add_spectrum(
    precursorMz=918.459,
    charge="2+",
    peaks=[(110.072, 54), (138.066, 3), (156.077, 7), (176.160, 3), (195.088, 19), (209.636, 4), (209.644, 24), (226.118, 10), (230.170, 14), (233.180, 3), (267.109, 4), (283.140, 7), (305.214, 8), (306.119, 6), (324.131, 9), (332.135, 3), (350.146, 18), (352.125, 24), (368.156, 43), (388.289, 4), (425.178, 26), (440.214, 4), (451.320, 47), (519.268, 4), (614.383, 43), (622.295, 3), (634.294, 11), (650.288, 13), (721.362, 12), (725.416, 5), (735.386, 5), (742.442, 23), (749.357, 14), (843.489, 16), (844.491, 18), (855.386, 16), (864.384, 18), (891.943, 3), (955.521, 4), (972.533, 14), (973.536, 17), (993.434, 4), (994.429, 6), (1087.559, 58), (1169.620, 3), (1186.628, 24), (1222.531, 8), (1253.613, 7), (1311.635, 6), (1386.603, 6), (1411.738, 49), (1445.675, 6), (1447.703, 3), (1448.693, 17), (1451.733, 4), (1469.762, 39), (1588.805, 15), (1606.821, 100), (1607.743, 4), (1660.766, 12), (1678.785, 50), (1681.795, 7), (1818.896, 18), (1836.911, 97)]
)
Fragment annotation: 451.320 y1 +K(+304.21), 614.383 y2 +Y, 742.442 y3 +Q, 843.489 y4 +T, 972.533 y5 +E, 1087.559 y6 +D, 1186.628 y7 +V, 1411.738 y9 +PQ, 368.156 b3 +TEH, 425.178 b4 +G, 650.288 b6 +PQ, 749.357 b7 +V, 864.384 b8 +D, 993.434 b9 +E, 1222.531 b11 +TQ, 725.416 y3-NH3, 1451.733 y10-NH3, 1588.805 y11-NH3, 350.146 b3-H2O, 622.295 a6, 721.362 a7, 195.088 int. HG, 226.118 int. PQ, 267.109 int. EH, 283.140 int. GPQ, 306.119 int. EHG-H2O, 324.131 int. EHG, 440.214 int. PQVD, 110.072 Imm-H, 305.214 cleaved tag, 973.536 y5 iso1
Call: TEHGPQVDETQYK(+304.21)
Confidence: 99%
Calculated mass: 1834.9022 Da | Bond coverage: 9 of 12 | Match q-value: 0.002 | From protein: aldehyde dehydrogenase (NAD(+)) (ALDH2, A0A9F2R1N7) | Observed mass: 1834.903 Da

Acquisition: Species of origin: Python bivittatus. Sample conditions: material: heart ventricle tissue; mixed: pooled feeding timepoints (TMT multiplex). Digestion: trypsin. The peptides were measured on Q Exactive HF-X. Where isotope peaks gave a fragment's charge, it was converted to its singly charged m/z.